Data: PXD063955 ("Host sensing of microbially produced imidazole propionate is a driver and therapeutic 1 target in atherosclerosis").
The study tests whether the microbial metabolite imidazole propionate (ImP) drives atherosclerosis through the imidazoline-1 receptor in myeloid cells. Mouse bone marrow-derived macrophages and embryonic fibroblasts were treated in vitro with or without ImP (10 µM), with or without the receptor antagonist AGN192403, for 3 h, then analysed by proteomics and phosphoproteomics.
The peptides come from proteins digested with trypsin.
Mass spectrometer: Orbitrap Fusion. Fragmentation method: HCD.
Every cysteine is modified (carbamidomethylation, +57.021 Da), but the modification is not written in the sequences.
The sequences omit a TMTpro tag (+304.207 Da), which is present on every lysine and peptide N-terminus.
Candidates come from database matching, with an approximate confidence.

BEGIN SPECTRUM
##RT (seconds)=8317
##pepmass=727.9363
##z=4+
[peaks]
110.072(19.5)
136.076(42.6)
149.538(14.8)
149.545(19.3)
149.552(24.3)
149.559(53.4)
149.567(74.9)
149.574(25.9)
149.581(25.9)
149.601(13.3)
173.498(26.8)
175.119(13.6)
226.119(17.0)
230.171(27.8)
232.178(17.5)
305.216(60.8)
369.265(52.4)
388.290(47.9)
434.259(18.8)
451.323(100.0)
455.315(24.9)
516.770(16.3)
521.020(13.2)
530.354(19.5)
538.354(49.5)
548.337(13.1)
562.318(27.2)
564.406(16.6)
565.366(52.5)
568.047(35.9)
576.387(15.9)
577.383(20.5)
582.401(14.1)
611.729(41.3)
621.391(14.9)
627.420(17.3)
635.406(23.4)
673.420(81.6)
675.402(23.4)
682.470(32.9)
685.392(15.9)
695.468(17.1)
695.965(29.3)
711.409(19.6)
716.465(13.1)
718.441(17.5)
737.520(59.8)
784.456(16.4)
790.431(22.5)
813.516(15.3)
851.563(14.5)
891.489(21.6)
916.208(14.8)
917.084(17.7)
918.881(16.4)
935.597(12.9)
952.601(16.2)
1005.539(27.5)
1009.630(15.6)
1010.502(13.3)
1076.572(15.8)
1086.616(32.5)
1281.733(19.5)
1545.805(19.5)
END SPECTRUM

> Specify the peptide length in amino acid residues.
Peptide length = 14 residues.

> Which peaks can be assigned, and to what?
y1 = 451.32 | b10(3+) = 673.42 | whole tag = 305.22 | b1 = 737.52 | y2 = 565.37 | b1(2+) = 369.27 | imm. Y = 136.08 | b8(3+) = 611.73 | b7(3+) = 568.05 | b4(2+) = 682.47 | y13(2+) = 1086.62 | y5 = 1005.54 | b4(3+) = 455.32 | b9(3+) = 635.41 | y4 = 891.49 | y3-NH3 = 711.41 | y10 = 1545.81 | b6(3+) = 530.35 | b8(2+) = 917.08 | internal PPK = 627.42 | internal PQ = 226.12 | b9(2+) = 952.60 | y6 = 1076.57 | b10(2+) = 1009.63 | b7(2+) = 851.56 | y2-NH3 = 548.34

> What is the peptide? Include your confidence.
KPPKPQLMANYYNK
Confidence: 0.99

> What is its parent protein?
Eukaryotic translation initiation factor 3 subunit A (Eif3a, P23116), residues 265 to 278.

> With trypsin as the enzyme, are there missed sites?
No missed cleavages.